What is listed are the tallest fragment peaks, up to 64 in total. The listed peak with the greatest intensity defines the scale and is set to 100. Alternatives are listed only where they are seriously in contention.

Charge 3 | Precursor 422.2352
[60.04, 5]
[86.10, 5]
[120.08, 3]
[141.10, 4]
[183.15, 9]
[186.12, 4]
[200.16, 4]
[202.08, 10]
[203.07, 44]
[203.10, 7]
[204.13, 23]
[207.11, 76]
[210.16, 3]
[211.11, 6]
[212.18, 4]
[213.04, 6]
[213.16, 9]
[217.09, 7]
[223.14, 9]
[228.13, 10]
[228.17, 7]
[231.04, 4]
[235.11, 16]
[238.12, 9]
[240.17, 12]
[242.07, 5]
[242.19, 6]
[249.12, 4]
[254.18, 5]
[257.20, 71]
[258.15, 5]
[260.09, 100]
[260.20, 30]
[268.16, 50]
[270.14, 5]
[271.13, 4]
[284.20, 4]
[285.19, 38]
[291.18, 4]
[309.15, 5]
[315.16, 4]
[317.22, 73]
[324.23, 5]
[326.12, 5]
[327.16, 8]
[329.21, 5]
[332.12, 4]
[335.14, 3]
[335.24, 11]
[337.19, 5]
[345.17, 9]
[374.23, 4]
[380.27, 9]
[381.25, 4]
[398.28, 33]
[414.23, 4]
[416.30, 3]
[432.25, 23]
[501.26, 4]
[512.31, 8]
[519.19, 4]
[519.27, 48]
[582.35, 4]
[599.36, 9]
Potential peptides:
- (+57.02)-KVLNSFSDGLK (0.65)
- K(+57.02)VLNSFSDGLK (0.20)
These differ only in where the modification sits.
Interpreted peaks for the first candidate: int(SDG) = 260.09, int(SF-CO) = 207.11, y3 = 317.22, a2 = 257.20, b2-NH3 = 268.16, y5 = 519.27, int(SD) = 203.07, b2 = 285.19, b3 = 398.28, y2 = 260.20, y4 = 432.25, int(SF) = 235.11, int(LN) = 228.13, b5 = 599.36, int(VL) = 213.16, b3-H2O = 380.27, b4 = 512.31, int(SDG-H2O) = 242.07, immonium L/I = 86.10, immonium S = 60.04, y5-H2O = 501.26, b5-H2O 2+ = 291.18, y4-H2O = 414.23, b3-NH3 = 381.25, b1 = 186.12, immonium F = 120.08

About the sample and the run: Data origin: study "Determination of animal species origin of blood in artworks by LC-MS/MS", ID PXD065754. Sample details: extract: tryptic peptide digest. Cleavage enzyme: trypsin. MS/MS acquired on timsTOF HT.